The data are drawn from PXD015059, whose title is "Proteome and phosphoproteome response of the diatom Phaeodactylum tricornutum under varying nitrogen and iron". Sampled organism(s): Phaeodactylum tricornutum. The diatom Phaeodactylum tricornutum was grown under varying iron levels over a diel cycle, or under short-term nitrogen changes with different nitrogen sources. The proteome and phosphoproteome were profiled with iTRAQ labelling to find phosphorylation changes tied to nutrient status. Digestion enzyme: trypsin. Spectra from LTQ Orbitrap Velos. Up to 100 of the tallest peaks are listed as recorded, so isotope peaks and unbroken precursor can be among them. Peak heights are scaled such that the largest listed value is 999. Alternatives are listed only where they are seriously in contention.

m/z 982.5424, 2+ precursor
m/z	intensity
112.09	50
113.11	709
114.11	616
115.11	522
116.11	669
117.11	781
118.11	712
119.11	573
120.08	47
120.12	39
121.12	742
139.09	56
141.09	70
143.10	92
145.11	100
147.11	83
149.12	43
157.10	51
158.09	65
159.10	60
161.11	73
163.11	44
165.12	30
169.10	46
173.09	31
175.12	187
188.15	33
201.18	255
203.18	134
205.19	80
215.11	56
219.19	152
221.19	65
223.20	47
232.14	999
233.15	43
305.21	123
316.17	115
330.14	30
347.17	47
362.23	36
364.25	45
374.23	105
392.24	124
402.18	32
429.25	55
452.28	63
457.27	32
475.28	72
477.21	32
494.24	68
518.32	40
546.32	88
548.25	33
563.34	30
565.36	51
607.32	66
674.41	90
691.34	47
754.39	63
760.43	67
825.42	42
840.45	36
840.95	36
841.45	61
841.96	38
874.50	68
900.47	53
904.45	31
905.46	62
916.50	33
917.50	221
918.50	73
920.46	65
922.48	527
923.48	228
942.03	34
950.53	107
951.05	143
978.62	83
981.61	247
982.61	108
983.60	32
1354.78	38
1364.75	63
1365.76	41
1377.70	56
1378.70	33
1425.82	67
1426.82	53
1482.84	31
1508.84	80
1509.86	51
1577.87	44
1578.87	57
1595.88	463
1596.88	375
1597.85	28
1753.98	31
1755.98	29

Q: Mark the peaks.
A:
  232.14 y2
  117.11 tag reporter
  121.12 tag reporter
  118.11 tag reporter
  113.11 tag reporter
  116.11 tag reporter
  114.11 tag reporter
  119.11 tag reporter
  922.48 y8
  115.11 tag reporter
  923.48 y8 13C
  175.12 y1
  392.24 b1
  316.17 int(PAF)
  546.32 b3-CH4SO
  978.62 b4-CH4SO
  1508.84 y11-CH4SO
  494.24 y4
  1425.82 y10
  607.32 y5
  158.09 y1-NH3
  754.39 y6
  905.46 y8-NH3
  215.11 y2-NH3
  429.25 int(PAFL)
  1426.82 y10 13C
  1509.86 y11-CH4SO 13C
  112.09 R-NH3 immonium
  347.17 y3
  691.34 int(PAFLFD)
  364.25 a1
  233.15 y2 13C
  825.42 y7
  120.12 tag reporter
  1354.78 y9
  477.21 y4-NH3
  330.14 y3-NH3

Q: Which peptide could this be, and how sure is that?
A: [iTRAQ8plex]-SM[Oxidation]AK[iTRAQ8plex]PAFLFDGR (99%)

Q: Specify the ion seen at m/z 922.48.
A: The peak at m/z 922.48 is y8: the last 8 residues (PAFLFDGR), charge 1+.

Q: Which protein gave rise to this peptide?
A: UDP-glucose 6-dehydrogenase (PTTT1_LOCUS43523, A0A8J9SGH1), residues 404 to 415.